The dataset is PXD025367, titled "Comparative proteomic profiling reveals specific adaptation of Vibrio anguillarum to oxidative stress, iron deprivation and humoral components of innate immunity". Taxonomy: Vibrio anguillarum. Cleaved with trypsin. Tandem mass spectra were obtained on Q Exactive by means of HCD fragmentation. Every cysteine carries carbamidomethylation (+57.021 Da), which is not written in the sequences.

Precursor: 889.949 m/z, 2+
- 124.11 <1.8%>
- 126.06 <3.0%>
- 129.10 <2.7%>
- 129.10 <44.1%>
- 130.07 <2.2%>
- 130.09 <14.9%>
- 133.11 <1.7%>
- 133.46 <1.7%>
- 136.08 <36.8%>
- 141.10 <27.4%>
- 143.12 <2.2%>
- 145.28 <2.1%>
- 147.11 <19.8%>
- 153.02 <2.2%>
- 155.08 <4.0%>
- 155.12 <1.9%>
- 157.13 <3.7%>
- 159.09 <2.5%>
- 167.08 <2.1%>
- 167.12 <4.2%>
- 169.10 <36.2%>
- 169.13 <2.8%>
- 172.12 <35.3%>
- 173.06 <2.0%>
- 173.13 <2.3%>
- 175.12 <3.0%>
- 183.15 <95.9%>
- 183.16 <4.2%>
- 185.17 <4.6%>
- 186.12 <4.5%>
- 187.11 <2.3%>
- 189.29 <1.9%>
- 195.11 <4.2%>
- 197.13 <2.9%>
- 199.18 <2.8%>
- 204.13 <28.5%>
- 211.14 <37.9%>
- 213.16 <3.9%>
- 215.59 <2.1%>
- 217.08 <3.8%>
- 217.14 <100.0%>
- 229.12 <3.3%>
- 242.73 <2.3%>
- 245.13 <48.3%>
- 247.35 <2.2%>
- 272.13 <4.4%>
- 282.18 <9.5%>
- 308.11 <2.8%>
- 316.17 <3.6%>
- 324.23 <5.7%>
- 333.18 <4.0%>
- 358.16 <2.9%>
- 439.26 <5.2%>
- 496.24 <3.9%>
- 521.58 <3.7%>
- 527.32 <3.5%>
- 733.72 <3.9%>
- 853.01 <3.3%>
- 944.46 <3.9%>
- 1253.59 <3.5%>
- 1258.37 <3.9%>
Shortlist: {"MIAPILDEIASEYEGK": 0.90}
Formula: C79H127N17O27S
Calculated monoisotopic mass: 1777.8808 Da
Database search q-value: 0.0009
What each peak is:
147.11 → y1+
204.13 → y2+
333.18 → y3+
496.24 → y4+
1253.59 → y11+
245.13 → b2+
316.17 → b3+
129.10 → y1-H2O+
130.09 → y1-NH3+
186.12 → y2-H2O+
187.11 → y2-NH3+
217.14 → a2+
282.18 → int. IAP
324.23 → int. PIL
358.16 → int. LDE
439.26 → int. PILD
136.08 → immonium Y